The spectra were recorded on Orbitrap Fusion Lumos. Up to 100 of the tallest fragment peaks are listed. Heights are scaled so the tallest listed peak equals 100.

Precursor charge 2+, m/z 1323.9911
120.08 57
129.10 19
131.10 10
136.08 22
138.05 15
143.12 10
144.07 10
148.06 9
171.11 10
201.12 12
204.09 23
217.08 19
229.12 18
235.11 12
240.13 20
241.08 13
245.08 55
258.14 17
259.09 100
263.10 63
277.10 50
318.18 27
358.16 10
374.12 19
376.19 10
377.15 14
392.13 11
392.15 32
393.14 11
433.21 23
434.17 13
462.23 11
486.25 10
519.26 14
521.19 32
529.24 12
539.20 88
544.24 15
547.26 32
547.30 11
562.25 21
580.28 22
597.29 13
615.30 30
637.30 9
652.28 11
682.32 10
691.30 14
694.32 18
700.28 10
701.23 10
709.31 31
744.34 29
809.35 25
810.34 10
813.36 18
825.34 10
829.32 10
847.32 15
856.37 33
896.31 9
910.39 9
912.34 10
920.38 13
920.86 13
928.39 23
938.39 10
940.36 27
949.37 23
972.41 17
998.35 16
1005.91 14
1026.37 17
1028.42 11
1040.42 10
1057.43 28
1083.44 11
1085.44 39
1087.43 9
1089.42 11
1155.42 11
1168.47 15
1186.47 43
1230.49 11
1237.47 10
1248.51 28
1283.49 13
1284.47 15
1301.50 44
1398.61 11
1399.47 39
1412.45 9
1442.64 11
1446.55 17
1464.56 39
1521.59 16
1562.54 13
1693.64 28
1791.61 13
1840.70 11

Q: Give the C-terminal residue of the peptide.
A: That is glutamate (E).

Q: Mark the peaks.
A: 148.06 -> y1 +E; 277.10 -> y2 +E; 539.20 -> y4 +FD; 652.28 -> y5 +L; 709.31 -> y6 +G; 856.37 -> y7 +F; 1028.42 -> y9 +GD; 1085.44 -> y10 +G; 1248.51 -> y11 +Y; 229.12 -> b2 +VE; 358.16 -> b3 +E; 486.25 -> b4 +K; 615.30 -> b5 +E; 744.34 -> b6 +E; 1026.37 -> b8 +S[Phospho]D; 1155.42 -> b9 +E; 1399.47 -> b11 +ED; 1562.54 -> b12 +Y; 1791.61 -> b15 +GGD; 896.31 -> b15(2+); 998.35 -> b17(2+) +FG; 259.09 -> y2-H2O; 374.12 -> y3-H2O; 521.19 -> y4-H2O; 691.30 -> y6-H2O; 1230.49 -> y11-H2O; 597.29 -> b5-H2O; 813.36 -> b7-H3PO4; 928.39 -> b8-H3PO4; 1057.43 -> b9-H3PO4; 1186.47 -> b10-H3PO4; 1301.50 -> b11-H3PO4; 1464.56 -> b12-H3PO4; 1521.59 -> b13-H3PO4; 1693.64 -> b15-H3PO4; 847.32 -> b15-H3PO4(2+); 1840.70 -> b16-H3PO4; 920.86 -> b16-H3PO4(2+); 949.37 -> b17-H3PO4(2+); 1005.91 -> b18-H3PO4(2+); 201.12 -> a2; 143.12 -> int(GL-CO); 171.11 -> int(GL); 217.08 -> int(DE-CO); 235.11 -> int(DF-CO); 240.13 -> int(EK-H2O); 245.08 -> int(DE); 258.14 -> int(EK); 263.10 -> int(DF); 318.18 -> int(FGL); 376.19 -> int(LFD); 377.15 -> int(GGDF); 392.15 -> int(FDE); 393.14 -> int(DYGG); 433.21 -> int(DFGL); 120.08 -> Imm-F; 136.08 -> Imm-Y

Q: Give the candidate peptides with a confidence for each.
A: VEEKEES[Phospho]DEEDYGGDFGLFDEE (99%)

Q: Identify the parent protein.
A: Large ribosomal subunit protein uL10y (RPP0B, Q42112), residues 299 to 320.

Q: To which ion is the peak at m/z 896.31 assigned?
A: The peak at m/z 896.31 is the ion b15(2+), which here means the first 15 residues (VEEKEESDEEDYGGD), charge 2+.

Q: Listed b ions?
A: b2, b3, b4, b5, b6, b8, b9, b11, b12, b15 and b17.